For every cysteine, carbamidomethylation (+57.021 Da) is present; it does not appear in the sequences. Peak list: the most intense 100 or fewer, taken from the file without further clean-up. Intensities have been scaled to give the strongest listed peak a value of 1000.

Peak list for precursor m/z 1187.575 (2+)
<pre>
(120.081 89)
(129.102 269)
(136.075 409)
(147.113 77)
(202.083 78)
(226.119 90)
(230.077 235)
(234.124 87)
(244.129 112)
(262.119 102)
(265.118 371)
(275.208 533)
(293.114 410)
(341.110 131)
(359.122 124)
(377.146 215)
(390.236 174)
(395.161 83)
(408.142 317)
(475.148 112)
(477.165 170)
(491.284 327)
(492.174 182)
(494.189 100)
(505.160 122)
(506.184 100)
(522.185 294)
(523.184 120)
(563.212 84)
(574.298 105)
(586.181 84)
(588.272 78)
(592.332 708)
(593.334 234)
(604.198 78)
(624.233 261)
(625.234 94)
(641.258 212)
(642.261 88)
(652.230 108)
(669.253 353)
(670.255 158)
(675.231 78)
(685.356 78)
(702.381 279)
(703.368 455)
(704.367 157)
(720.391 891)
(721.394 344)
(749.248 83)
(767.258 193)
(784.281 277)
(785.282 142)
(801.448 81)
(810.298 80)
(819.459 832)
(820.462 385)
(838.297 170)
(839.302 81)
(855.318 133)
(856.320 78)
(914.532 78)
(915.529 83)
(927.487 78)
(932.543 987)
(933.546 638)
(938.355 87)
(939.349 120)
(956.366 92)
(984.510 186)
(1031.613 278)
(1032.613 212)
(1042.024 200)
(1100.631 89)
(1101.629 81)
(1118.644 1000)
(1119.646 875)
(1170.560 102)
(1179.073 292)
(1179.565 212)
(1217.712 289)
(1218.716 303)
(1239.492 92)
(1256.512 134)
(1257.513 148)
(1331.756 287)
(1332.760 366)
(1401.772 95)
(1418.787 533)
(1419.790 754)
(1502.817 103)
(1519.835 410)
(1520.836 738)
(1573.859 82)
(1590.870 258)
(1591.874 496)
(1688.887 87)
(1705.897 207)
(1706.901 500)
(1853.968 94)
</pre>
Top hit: YEDNFDATSNVSVLVQTTDKK
Reliability: 0.99
Molecular formula: C102H160N26O39; Share of listed intensity explained: 86%; Bonds covered: 19 of 20; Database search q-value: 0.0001; Measured neutral mass: 2373.135 Da; Residues the ladder does not order: Y1-E2
Fragment annotation: 120.081 Imm-F; 129.102 y1-H2O; 136.075 Imm-Y; 147.113 y1; 202.083 int(SN); 230.077 int(DN); 234.124 int(NF-CO); 244.129 int(DK); 262.119 int(NF); 265.118 a2; 275.208 y2; 293.114 b2; 341.110 int(EDN-H2O); 359.122 int(EDN); 377.146 int(DNF); 390.236 y3; 408.142 b3; 491.284 y4; 492.174 int(DNFD); 494.189 a4; 505.160 b4-NH3; 522.185 b4; 523.184 b4+i; 592.332 y5; 593.334 y5+i; 641.258 a5; 642.261 a5+i; 652.230 b5-NH3; 669.253 b5; 670.255 b5+i; 702.381 y6-H2O; 703.368 y6-NH3; 704.367 y6-NH3+i; 720.391 y6; 721.394 y6+i; 767.258 b6-NH3; 784.281 b6; 785.282 b6+i; 801.448 y7-H2O; 819.459 y7; 820.462 y7+i; 838.297 b7-NH3; 839.302 b7-NH3+i; 855.318 b7; 856.320 b7+i; 914.532 y8-H2O; 915.529 y8-H2O+i; 932.543 y8; 933.546 y8+i; 938.355 b8-H2O; 956.366 b8; 1031.613 y9; 1032.613 y9+i; 1100.631 y10-H2O; 1101.629 y10-H2O+i; 1118.644 y10; 1119.646 y10+i; 1179.073 parent-NH3²⁺; 1179.565 parent-NH3²⁺+i; 1217.712 y11; 1218.716 y11+i; 1239.492 b11-NH3; 1256.512 b11; 1257.513 b11+i; 1331.756 y12; 1332.760 y12+i; 1401.772 y13-NH3; 1418.787 y13; 1419.790 y13+i; 1502.817 y14-NH3; 1519.835 y14; 1520.836 y14+i; 1573.859 y15-NH3; 1590.870 y15; 1688.887 y16-NH3; 1705.897 y16

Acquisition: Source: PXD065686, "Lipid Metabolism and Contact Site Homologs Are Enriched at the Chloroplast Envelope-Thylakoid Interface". The sample under study is from Lathyrus oleraceus. Conditions of this sample: material: chloroplast membrane fraction; extract: sucrose gradient membrane fraction, in-gel tryptic digest. Protease used: trypsin. For these measurements the instrument was Orbitrap Eclipse.